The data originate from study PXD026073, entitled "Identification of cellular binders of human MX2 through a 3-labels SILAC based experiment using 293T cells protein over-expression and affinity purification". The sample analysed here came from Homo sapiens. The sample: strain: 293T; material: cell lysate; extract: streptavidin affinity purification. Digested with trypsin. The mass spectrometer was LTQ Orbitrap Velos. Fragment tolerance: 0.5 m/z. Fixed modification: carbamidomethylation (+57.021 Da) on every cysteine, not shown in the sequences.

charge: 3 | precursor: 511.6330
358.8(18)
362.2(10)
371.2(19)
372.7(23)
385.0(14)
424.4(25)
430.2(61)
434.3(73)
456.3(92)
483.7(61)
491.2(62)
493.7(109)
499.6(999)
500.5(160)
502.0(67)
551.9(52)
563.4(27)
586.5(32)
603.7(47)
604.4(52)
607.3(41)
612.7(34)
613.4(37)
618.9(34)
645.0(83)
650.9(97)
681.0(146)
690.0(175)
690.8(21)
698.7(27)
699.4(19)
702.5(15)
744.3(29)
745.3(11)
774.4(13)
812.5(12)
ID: EDSVK(+8.01)PGAHLTVK(+8.01)K(+8.01), probability 0.99
Mods: a heavy SILAC label on K5, a heavy SILAC label on K13 and a heavy SILAC label on K14
Formula: C48[13C]18H113N13[15N]6O21
Matched intensity: 25%
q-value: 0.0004
Observed mass: 1531.877 Da
Order taken from the database: E1-D2, S3-V4, K5-H9, T11-K13
Identified fragments:
358.8(18) "unknown"
362.2(10) "unknown"
371.2(19) "unknown"
372.7(23) "unknown"
385.0(14) "unknown"
424.4(25) "unknown"
430.2(61) "unknown"
434.3(73) "unknown"
456.3(92) "b9-H2O++"
483.7(61) "unknown"
491.2(62) "y4+"
493.7(109) "unknown"
499.6(999) "unknown"
500.5(160) "unknown"
502.0(67) "unknown"
551.9(52) "y10++"
563.4(27) "unknown"
586.5(32) "y5-H2O+"
603.7(47) "unknown"
604.4(52) "y5+"
607.3(41) "unknown"
612.7(34) "unknown"
613.4(37) "unknown"
618.9(34) "unknown"
645.0(83) "y12++"
650.9(97) "unknown"
681.0(146) "b13-H2O++"
690.0(175) "b13++"
690.8(21) "unknown"
698.7(27) "unknown"
699.4(19) "unknown"
702.5(15) "unknown"
744.3(29) "unknown"
745.3(11) "unknown"
774.4(13) "unknown"
812.5(12) "unknown"